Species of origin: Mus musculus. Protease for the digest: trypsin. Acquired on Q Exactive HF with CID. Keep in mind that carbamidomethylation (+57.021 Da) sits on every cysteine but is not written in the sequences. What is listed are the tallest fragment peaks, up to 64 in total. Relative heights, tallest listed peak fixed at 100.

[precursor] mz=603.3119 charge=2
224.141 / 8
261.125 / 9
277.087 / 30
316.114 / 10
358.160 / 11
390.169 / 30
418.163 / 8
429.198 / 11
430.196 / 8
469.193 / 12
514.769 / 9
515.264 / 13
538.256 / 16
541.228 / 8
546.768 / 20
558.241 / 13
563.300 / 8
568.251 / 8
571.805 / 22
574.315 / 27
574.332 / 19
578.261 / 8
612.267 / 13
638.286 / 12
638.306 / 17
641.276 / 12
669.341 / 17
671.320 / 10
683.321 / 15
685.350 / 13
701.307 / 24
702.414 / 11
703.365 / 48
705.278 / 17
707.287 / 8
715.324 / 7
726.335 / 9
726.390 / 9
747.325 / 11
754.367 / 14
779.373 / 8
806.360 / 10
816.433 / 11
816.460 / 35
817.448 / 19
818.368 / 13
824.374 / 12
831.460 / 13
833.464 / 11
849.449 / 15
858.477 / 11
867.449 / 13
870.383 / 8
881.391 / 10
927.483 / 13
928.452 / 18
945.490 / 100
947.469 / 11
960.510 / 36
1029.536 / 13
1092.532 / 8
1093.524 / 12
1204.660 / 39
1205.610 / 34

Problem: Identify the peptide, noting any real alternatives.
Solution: {"LM(+15.99)ELEDALQK": "confident"}

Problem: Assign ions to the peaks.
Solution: 261.125 -> b2; 316.114 -> internal-EDA; 358.160 -> internal-LED; 390.169 -> b3; 429.198 -> internal-LEDA; 514.769 -> y9-64^2; 538.256 -> y9-17^2; 546.768 -> y9^2; 574.315 -> y5; 683.321 -> b6-64; 685.350 -> y6-18; 703.365 -> y6; 747.325 -> b6; 754.367 -> b7-64; 816.433 -> y7; 818.368 -> b7; 867.449 -> b8-64; 927.483 -> y8-18; 928.452 -> y8-17; 945.490 -> y8; 1092.532 -> y9; 1205.610 -> precursor

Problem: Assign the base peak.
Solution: m/z 945.490 represents y8, namely the last 8 residues (ELEDALQK), charge 1+.

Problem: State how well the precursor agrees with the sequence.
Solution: We calculate m/z 603.3077, so the error is +6.9 ppm.

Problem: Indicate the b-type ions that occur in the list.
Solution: b2, b3, b6 and b7.

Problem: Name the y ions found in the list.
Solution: y5, y6, y7, y8 and y9.